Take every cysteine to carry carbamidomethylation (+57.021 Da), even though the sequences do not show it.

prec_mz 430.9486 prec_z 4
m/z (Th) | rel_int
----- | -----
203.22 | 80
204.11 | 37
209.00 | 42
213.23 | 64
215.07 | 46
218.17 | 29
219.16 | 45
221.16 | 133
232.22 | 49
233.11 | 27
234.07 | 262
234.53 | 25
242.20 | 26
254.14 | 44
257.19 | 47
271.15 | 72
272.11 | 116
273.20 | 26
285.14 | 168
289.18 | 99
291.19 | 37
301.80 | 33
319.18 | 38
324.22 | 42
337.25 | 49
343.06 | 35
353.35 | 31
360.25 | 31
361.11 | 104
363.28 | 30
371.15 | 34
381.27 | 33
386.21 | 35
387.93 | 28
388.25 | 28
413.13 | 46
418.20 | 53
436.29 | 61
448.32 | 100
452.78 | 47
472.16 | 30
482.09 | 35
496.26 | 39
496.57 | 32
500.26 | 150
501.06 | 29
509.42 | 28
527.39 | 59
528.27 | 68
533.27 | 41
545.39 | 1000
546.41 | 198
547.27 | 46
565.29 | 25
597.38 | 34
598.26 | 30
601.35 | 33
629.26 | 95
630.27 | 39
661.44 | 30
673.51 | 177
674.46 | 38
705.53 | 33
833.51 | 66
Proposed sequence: M[Oxidation]HTGGETSACKPSSVR 98%
Calculated monoisotopic mass: 1719.7669 Da | Mass error: -0.9 ppm | Matched intensity: 46% | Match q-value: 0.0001 | Source protein: Dual specificity tyrosine-phosphorylation-regulated kinase 1A (DYRK1A, Q13627) | Location: 1-16 | Taxon: Homo sapiens
Peak assignments: 285.14 -> b2 | 386.21 -> b3 | 448.32 -> y4 | 452.78 -> y8 2+ | 500.26 -> b5 | 527.39 -> y5-H2O | 545.39 -> y5 | 546.41 -> y5 isotope | 629.26 -> b6 | 630.27 -> b6 isotope | 673.51 -> y6 | 674.46 -> y6 isotope | 833.51 -> y7

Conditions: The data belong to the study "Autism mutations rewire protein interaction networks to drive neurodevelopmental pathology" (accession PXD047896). This sample is of Homo sapiens origin. The sample: method: Orbitrap Fusion Lumos, label-free. Enzyme used for proteolysis: trypsin. The experiment used HCD for fragmentation. The fragment scans are low resolution (about ±0.5 m/z).